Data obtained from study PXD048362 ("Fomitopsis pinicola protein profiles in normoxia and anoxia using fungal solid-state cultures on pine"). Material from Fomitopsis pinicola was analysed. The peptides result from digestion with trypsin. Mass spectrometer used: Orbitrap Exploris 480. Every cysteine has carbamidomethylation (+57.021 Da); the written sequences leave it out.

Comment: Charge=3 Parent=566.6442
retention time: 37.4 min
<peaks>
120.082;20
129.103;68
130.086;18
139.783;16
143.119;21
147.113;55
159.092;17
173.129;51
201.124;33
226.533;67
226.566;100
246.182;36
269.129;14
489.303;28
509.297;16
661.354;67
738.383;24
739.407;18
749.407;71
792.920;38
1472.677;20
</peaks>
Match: ISPLRGEGAGVGDASALK
Confidence: 0.90
Mods: none; Error: -0.0 ppm; Backbone bonds with an ion: 5 of 17; Source protein: 6-phosphogluconate dehydrogenase C-terminal domain-like protein (FOMPIDRAFT_52102, S8ECG8); Observed mass: 1696.911 Da
Fragment ions:
<peaks>
120.082;20 <unknown>
129.103;68 <y1-H2O>
130.086;18 <y1-NH3>
139.783;16 <unknown>
143.119;21 <unknown>
147.113;55 <y1>
159.092;17 <unknown>
173.129;51 <a2>
201.124;33 <b2>
226.533;67 <unknown>
226.566;100 <unknown>
246.182;36 <unknown>
269.129;14 <unknown>
489.303;28 <y5>
509.297;16 <unknown>
661.354;67 <y7>
738.383;24 <unknown>
739.407;18 <unknown>
749.407;71 <y16++>
792.920;38 <y17++>
1472.677;20 <unknown>
</peaks>